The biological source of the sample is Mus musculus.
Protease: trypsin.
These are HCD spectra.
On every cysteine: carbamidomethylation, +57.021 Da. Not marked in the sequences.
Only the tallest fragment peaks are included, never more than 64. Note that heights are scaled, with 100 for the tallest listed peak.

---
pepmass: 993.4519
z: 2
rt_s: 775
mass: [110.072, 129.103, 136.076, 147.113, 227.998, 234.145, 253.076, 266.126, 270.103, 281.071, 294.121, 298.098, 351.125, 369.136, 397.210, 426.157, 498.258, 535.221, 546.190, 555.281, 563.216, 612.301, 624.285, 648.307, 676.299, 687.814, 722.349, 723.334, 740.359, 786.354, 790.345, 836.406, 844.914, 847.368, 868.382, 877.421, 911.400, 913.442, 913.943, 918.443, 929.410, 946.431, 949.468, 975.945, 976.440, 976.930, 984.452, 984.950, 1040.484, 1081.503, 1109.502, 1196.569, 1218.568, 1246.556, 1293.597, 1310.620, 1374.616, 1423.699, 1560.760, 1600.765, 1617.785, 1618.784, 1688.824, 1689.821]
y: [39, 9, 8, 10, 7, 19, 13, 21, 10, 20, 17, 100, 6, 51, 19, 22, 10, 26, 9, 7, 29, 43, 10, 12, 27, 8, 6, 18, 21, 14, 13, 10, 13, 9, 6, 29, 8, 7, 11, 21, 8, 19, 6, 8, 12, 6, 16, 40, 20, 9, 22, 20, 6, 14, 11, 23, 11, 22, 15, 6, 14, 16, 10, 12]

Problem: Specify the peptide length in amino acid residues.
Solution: 18 amino acid residues.

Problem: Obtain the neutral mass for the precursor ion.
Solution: Take the m/z, subtract 1.00728, multiply what remains by 2, and you get 1984.889 Da.

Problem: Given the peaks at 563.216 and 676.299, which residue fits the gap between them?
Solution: The gap equals 113.083 and corresponds to leucine or isoleucine (L/I), which has a residue mass of 113.084.

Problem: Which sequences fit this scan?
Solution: CHAGHLNGVYHQGGTYSK (99%)

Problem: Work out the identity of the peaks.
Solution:
m/z 298.098: b(2)
m/z 369.136: b(3)
m/z 612.301: y(6)
m/z 984.950: precursor-NH3^2
m/z 110.072: immonium H
m/z 877.421: y(8)
m/z 563.216: b(5)
m/z 676.299: b(6)
m/z 535.221: a(5)
m/z 1310.620: y(12)
m/z 1109.502: b(10)
m/z 1423.699: y(13)
m/z 426.157: b(4)
m/z 918.443: a(9)
m/z 266.126: internal HQ
m/z 740.359: y(7)
m/z 1040.484: y(9)
m/z 1196.569: y(11)
m/z 234.145: y(2)
m/z 397.210: y(3)
m/z 946.431: b(9)
m/z 723.334: y(7)-NH3
m/z 1618.784: y(15) isotope
m/z 984.452: precursor-H2O^2
m/z 1560.760: y(14)
m/z 1246.556: b(11)
m/z 786.354: b(15)-H2O^2
m/z 1617.785: y(15)
m/z 790.345: b(7)
m/z 844.914: y(16)^2
m/z 648.307: a(6)
m/z 1689.821: y(16) isotope
m/z 913.943: y(17)^2 isotope
m/z 1374.616: b(12)
m/z 1293.597: y(12)-NH3
m/z 147.113: y(1)
m/z 836.406: y(16)-NH3^2
m/z 1688.824: y(16)
m/z 270.103: a(2)
m/z 498.258: y(4)
m/z 847.368: b(8)
m/z 129.103: y(1)-H2O
m/z 1081.503: a(10)
m/z 929.410: b(9)-NH3
m/z 136.076: immonium Y
m/z 687.814: b(12)^2
m/z 911.400: b(17)-H2O^2
m/z 555.281: y(5)
m/z 913.442: y(17)^2
m/z 722.349: y(7)-H2O
m/z 1600.765: y(15)-NH3
m/z 351.125: b(3)-H2O
m/z 1218.568: a(11)
m/z 868.382: b(16)-NH3^2

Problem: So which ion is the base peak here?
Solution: The annotation at m/z 298.098 is b(2), which stands for the first 2 residues (CH), charge 1+.

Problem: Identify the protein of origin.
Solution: Fibrinogen gamma chain (Fgg, Q8VCM7), residues 364 to 381.